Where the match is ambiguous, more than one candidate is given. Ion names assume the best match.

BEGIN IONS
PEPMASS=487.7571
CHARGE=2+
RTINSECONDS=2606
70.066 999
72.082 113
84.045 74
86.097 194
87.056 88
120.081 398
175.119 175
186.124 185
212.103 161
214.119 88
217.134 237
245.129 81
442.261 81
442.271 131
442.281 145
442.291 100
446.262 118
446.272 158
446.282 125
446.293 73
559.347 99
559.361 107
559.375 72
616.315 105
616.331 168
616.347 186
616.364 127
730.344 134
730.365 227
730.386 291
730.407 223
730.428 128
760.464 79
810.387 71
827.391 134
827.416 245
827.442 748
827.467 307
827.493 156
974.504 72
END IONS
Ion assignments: P immonium 70.066, y8 827.442, F immonium 120.081, y7 730.386, a2 217.134, L/I immonium 86.097, y6 616.347, y1 175.119, internal-PN 212.103, y4 442.281, N immonium 87.056, b2 245.129, p 974.504
Peptide call: FPNSSPGLR (0.99)
Calculated monoisotopic mass: 973.4981 Da
Precursor mass error: +1.6 ppm
Bond coverage: 5 of 8
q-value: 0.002
Protein match: Cadherin-1 (CDH1, P12830)
Taxon: Homo sapiens
Order taken from the database: P6-L8

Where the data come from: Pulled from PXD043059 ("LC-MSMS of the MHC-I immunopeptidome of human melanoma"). Sample from Homo sapiens. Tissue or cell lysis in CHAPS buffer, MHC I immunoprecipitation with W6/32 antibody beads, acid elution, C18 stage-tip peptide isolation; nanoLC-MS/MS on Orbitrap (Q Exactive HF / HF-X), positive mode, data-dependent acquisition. The sample: extract: MHC class I immunoprecipitated peptides. Was there a digestion step? No, the peptides were measured without protease treatment.